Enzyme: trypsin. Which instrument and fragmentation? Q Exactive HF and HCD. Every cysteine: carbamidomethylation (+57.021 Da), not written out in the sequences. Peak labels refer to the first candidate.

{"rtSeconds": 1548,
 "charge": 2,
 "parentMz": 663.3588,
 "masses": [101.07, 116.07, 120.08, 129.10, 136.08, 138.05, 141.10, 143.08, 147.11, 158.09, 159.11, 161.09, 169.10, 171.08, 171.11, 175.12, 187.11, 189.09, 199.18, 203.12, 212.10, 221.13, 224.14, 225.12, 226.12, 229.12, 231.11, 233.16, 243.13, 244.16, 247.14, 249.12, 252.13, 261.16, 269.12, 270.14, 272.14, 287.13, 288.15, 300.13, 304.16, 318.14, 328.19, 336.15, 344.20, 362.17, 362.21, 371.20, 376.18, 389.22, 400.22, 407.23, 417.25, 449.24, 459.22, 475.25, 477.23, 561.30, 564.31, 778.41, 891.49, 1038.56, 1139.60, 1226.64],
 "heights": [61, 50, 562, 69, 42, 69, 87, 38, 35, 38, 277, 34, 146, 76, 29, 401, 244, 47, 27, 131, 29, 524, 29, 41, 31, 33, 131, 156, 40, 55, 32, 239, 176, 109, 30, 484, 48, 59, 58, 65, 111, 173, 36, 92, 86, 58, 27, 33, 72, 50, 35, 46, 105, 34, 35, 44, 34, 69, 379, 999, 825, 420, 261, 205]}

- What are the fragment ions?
  175.12 y1 +R; 304.16 y2 +E; 564.31 y4 +FI; 778.41 y6 +DV; 891.49 y7 +L; 1038.56 y8 +F; 1139.60 y9 +T; 1226.64 y10 +S; 187.11 b2 +VS; 288.15 b3 +T; 158.09 y1-NH3; 287.13 y2-NH3; 400.22 y3-NH3; 561.30 y9-H2O++; 169.10 b2-H2O; 270.14 b3-H2O; 159.11 a2; 161.09 int(ST-CO); 171.08 int(ST-H2O); 189.09 int(ST); 221.13 int(TF-CO); 225.12 int(IE-H2O); 229.12 int(LD); 231.11 int(TF-H2O); 233.16 int(FL-CO); 243.13 int(IE); 247.14 int(VF); 249.12 int(TF); 261.16 int(FL); 318.14 int(STF-H2O); 328.19 int(LDV); 336.15 int(STF); 344.20 int(TFL-H2O); 362.17 int(DVF); 362.21 int(TFL); 376.18 int(FLD); 449.24 int(STFL); 475.25 int(FLDV); 477.23 int(TFLD); 120.08 immonium F

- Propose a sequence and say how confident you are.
  1. VSTFLDVFIER (99%)

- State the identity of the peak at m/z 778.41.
  The ion y6 accounts for m/z 778.41: the last 6 residues (DVFIER), charge 1+.

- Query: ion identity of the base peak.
  Ion: y6. m/z: 778.41. Corresponds to the last 6 residues (DVFIER), charge 1+.

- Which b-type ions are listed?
  b2 and b3.